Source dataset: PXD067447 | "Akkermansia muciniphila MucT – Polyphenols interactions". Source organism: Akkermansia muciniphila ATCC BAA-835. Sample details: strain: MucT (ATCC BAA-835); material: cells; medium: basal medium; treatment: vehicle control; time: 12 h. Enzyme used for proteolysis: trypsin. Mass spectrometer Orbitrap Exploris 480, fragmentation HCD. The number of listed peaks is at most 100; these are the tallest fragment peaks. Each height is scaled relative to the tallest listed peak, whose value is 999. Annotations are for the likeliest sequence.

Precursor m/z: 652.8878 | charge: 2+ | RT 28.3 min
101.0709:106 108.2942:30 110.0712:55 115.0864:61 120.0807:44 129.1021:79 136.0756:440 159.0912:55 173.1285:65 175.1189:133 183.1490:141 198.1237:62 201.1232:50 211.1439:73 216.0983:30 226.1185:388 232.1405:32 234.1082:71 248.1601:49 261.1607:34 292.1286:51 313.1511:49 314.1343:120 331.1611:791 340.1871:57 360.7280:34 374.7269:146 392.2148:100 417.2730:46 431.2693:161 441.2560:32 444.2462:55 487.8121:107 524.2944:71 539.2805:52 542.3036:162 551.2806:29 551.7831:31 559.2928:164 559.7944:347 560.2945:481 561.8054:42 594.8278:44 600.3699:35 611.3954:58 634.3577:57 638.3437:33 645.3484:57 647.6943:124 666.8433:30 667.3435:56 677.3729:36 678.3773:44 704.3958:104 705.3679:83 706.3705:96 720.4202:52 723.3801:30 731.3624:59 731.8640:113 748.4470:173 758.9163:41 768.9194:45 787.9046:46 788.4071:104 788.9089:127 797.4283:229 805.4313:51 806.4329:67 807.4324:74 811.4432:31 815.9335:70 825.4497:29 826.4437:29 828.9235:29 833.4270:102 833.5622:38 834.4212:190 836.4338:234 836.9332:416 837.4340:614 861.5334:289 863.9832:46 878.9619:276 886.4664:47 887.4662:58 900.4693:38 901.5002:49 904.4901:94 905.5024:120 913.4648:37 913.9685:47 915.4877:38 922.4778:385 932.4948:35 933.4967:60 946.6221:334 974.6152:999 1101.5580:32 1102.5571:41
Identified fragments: y2 = 234.1082, y3 = 331.1611, y4 = 444.2462, b6 = 748.4470, b6²⁺ = 374.7269, b7 = 861.5334, b7²⁺ = 431.2693, b8 = 974.6152, b8²⁺ = 487.8121, b10²⁺ = 600.3699, y2-H2O = 216.0983, y3-H2O = 313.1511, y3-NH3 = 314.1343, a8 = 946.6221, imm(Q) = 101.0709, imm(H) = 110.0712
Best candidate: VLRIEHLLPQS
Confidence: high
Modifications: none | Elemental formula: C59H101N17O16 | Calculated monoisotopic mass: 1303.7612 Da | Precursor error: -0.1 ppm | Explained intensity: 29% | Bond coverage: 5 of 10 | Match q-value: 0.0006 | Protein's organism: Akkermansia muciniphila
Looks chimeric with: RVGGATYQVPLEVDPARSESLAMR [z=4] - y1 = 175.1189, b5 = 441.2560, b6 = 542.3036, b7 = 705.3679, b8 = 833.4270, b9 = 932.4948